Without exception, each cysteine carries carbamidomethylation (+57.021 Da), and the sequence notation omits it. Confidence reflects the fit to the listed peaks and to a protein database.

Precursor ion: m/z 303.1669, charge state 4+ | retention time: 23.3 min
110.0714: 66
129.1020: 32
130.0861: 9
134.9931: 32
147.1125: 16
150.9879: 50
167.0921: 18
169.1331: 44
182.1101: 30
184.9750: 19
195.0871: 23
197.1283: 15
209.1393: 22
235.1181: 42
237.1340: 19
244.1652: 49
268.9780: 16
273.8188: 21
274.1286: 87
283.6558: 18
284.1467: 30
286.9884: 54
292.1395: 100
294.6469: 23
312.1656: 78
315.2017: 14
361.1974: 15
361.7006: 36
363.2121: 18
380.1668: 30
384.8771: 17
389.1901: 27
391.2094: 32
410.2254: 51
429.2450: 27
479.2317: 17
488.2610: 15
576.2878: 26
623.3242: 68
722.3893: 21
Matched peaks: {"147.1125": "y1", "244.1652": "y2", "315.2017": "y3", "429.2450": "y4", "283.6558": "y5²⁺", "623.3242": "y6", "312.1656": "y6²⁺", "722.3893": "y7", "361.7006": "y7²⁺", "410.2254": "y8²⁺", "273.8188": "y8³⁺", "384.8771": "y11³⁺", "292.1395": "b3", "391.2094": "b4", "488.2610": "b5", "129.1020": "y1-H2O", "130.0861": "y1-NH3", "274.1286": "b3-H2O", "363.2121": "a4", "167.0921": "internal GH-CO", "169.1331": "internal VP-CO", "195.0871": "internal GH", "197.1283": "internal VP", "209.1393": "internal HV-CO", "235.1181": "internal PH", "237.1340": "internal HV", "380.1668": "internal GHNA", "576.2878": "internal PVGHNA", "110.0714": "imm(H)"}
Matches:
1) GPHVPVGHNAPK: 99%
Chemical formula: C54H84N18O14
Protein match: Protein C1orf43 (C1orf43, Q9BWL3)
Species: Homo sapiens
Measured neutral mass: 1208.638 Da
Residues whose order the peaks leave open: P2-H3

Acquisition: The sample derives from Homo sapiens. Protein cleavage by trypsin. Dissociation method: HCD.